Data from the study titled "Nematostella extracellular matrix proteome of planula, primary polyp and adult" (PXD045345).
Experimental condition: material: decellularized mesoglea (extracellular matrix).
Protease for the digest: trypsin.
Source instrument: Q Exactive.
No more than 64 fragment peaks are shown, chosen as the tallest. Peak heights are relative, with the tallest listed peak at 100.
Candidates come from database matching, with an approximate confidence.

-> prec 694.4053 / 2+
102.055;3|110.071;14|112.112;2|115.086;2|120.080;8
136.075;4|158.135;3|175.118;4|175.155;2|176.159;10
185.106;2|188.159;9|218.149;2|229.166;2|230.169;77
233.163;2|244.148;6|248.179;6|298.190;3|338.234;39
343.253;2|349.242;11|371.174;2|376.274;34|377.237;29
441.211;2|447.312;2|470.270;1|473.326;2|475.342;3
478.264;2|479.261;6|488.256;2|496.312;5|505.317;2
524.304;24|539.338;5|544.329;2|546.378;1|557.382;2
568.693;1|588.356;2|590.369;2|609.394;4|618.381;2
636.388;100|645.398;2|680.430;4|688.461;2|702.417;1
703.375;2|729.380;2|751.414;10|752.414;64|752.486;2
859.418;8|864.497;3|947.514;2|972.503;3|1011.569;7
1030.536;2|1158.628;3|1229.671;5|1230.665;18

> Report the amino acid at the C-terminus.
It is lysine (K).

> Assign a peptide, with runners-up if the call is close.
1. (tmt)-FFIDPYK(tmt) | very high

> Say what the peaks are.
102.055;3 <unassigned>|110.071;14 <unassigned>|112.112;2 <unassigned>|115.086;2 <unassigned>|120.080;8 <Imm-F>
136.075;4 <Imm-Y>|158.135;3 <unassigned>|175.118;4 <unassigned>|175.155;2 <unassigned>|176.159;10 <unassigned>
185.106;2 <unassigned>|188.159;9 <unassigned>|218.149;2 <unassigned>|229.166;2 <unassigned>|230.169;77 <tag ion>
233.163;2 <unassigned>|244.148;6 <unassigned>|248.179;6 <unassigned>|298.190;3 <unassigned>|338.234;39 <unassigned>
343.253;2 <unassigned>|349.242;11 <a1>|371.174;2 <unassigned>|376.274;34 <y1>|377.237;29 <b1>
441.211;2 <unassigned>|447.312;2 <unassigned>|470.270;1 <unassigned>|473.326;2 <unassigned>|475.342;3 <unassigned>
478.264;2 <unassigned>|479.261;6 <unassigned>|488.256;2 <unassigned>|496.312;5 <a2>|505.317;2 <unassigned>
524.304;24 <b2>|539.338;5 <y2>|544.329;2 <unassigned>|546.378;1 <unassigned>|557.382;2 <unassigned>
568.693;1 <unassigned>|588.356;2 <unassigned>|590.369;2 <unassigned>|609.394;4 <a3>|618.381;2 <y3-H2O>
636.388;100 <y3>|645.398;2 <unassigned>|680.430;4 <unassigned>|688.461;2 <unassigned>|702.417;1 <unassigned>
703.375;2 <unassigned>|729.380;2 <unassigned>|751.414;10 <y4>|752.414;64 <b4>|752.486;2 <unassigned>
859.418;8 <unassigned>|864.497;3 <y5>|947.514;2 <unassigned>|972.503;3 <unassigned>|1011.569;7 <y6>
1030.536;2 <unassigned>|1158.628;3 <unassigned>|1229.671;5 <unassigned>|1230.665;18 <unassigned>